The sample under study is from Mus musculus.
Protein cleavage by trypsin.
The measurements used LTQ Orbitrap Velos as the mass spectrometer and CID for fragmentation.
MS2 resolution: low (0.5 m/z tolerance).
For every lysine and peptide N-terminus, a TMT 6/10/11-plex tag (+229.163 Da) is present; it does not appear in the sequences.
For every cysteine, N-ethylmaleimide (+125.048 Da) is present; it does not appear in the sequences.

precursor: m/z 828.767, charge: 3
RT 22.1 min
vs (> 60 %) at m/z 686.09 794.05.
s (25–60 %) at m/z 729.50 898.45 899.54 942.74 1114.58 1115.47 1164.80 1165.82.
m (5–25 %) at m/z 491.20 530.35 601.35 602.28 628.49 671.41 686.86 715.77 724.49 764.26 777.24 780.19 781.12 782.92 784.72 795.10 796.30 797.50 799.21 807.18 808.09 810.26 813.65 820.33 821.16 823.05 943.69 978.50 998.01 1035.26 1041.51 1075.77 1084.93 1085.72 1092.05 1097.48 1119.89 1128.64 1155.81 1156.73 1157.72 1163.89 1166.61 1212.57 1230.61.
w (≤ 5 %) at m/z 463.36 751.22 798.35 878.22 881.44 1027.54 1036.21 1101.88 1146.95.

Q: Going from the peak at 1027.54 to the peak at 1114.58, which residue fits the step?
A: The residue matching the gap of 87.04 is serine (S), residue mass 87.03.

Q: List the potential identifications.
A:
* SSSPYFKDSEPAEAGGIQR - 0.99

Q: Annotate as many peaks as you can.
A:
| m/z | ion |
|---|---|
| 530.35 | y5 |
| 601.35 | y6 |
| 1027.54 | y10 |
| 1114.58 | y11 |
| 1084.93 | y18 2+ |
| 491.20 | b3 |
| 751.22 | b5 |
| 628.49 | b7 2+ |
| 686.09 | b8 2+ |
| 729.50 | b9 2+ |
| 878.22 | b12 2+ |
| 942.74 | b13 2+ |
| 1035.26 | b16 2+ |
| 1092.05 | b17 2+ |
| 1155.81 | b18 2+ |
| 1097.48 | y11-NH3 |
| 1212.57 | y12-NH3 |
| 463.36 | a3 |
| 794.05 | y13 2+ or b10 2+ |
| 898.45 | y9 or b6 |
| 602.28 | y6 iso1 |
| 1115.47 | y11 iso1 |

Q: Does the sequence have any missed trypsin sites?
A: 1, namely after K7.

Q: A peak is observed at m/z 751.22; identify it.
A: Peak at m/z 751.22, assigned b5: the first 5 residues (SSSPY), charge 1+.

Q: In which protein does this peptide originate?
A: Sorting nexin-9 (Snx9, Q91VH2), residues 173 to 191.